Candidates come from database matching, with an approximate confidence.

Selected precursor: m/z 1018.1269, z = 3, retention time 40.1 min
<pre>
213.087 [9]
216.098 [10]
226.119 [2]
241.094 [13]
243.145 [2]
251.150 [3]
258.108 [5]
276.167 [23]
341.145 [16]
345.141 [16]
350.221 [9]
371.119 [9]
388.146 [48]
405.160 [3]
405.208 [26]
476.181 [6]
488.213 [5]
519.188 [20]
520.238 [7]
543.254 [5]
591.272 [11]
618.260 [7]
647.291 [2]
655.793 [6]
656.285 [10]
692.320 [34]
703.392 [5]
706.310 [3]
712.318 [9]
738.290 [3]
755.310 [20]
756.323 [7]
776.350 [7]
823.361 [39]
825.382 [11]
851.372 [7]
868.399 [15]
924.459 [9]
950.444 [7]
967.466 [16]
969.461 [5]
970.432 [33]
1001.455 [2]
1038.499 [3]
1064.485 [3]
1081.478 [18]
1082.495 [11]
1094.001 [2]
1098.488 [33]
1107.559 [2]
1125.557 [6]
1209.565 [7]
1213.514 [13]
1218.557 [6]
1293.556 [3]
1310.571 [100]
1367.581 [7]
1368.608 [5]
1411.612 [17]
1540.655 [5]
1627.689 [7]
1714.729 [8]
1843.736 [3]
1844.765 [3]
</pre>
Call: [Carbamyl]-SQEMVHLVNKESSETPDQFMTADETR, probability 99%
Mods: carbamylation on the N-terminus
Molecular formula: C125H198N36O49S2
Error: +1.3 ppm
Protein: CD44 antigen (CD44, P16070)
Protein's organism: Homo sapiens
Observed mass: 3051.359 Da
Residues the ladder does not order: S1-E3, N9-E11, T25-R26
Fragment matches: 1310.571 is y11+ | 388.146 is b3+ | 823.361 is y7+ | 692.320 is y6+ | 1098.488 is y9+ | 970.432 is y8+ | 405.208 is y3+ | 276.167 is y2+ | 755.310 is b6+ | 519.188 is b4+ | 1411.612 is y12+ | 967.466 is b8+ | 341.145 is internal PDQ | 868.399 is b7+ | 1213.514 is y10+ | 241.094 is b2-H2O+ | 591.272 is y5+ | 213.087 is internal PD | 371.119 is b3-NH3+ | 350.221 is internal VHL | 1714.729 is y15+ | 1627.689 is y14+ | 520.238 is y4+ | 618.260 is b5+ | 851.372 is b7-NH3+ | 950.444 is b8-NH3+ | 655.793 is y11++ | 488.213 is internal QEMV | 1540.655 is y13+ | 258.108 is internal QE | 1064.485 is b9-NH3+ | 1293.556 is y11-NH3+ | 251.150 is internal HL | 738.290 is b6-NH3+ | 706.310 is y12++ | 405.160 is internal SSET | 243.145 is internal NK

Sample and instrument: Species sampled: Homo sapiens. Sample details: material: lung tissue; clinical group: lung squamous cell carcinoma tumor; method: label-free LC-MS/MS, Q Exactive, basic reversed-phase fractionation; fraction: bRPLC fraction 08. The proteins underwent trypsin digestion. Fragmentation was done with HCD.